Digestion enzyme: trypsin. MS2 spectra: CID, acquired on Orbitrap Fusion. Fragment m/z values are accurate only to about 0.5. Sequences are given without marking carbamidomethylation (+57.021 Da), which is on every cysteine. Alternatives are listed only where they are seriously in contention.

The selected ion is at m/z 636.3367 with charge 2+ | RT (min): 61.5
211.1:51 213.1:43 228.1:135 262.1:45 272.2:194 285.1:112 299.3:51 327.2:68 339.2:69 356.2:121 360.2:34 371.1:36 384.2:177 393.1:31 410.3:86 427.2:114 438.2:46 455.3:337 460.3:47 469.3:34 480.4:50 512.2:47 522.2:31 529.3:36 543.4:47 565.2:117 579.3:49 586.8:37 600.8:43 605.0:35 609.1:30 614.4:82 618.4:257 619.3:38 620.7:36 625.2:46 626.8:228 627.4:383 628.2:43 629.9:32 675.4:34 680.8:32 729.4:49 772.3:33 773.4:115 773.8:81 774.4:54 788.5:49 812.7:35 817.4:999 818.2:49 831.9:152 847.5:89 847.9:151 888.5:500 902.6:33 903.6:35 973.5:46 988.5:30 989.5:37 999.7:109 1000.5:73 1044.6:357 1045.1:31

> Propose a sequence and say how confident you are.
VQGVAPPTEAFR, near certain, 99%

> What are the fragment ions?
211.1 [b_2-NH3], 228.1 [b_2], 285.1 [b_3], 356.2 [a_4], 384.2 [b_4], 393.1 [y_3], 427.2 [a_5], 438.2 [b_5-NH3], 455.3 [b_5], 522.2 [y_4], 586.8 [y_11^2], 627.4 [parent-H2O^2], 817.4 [y_7], 888.5 [y_8], 1044.6 [y_10]

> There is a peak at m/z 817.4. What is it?
The peak at m/z 817.4 is the ion y_7, which here means the last 7 residues (PPTEAFR), charge 1+.

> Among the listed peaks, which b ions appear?
b2, b3, b4 and b5.

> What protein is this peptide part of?
SMP-30/Gluconolactonase/LRE-like region domain-containing protein (AB1Y20_001689, A0AB34K8G5), residues 306 to 317.

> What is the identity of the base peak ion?
The ion y_7 gives the peak at m/z 817.4; it corresponds to the last 7 residues (PPTEAFR), charge 1+.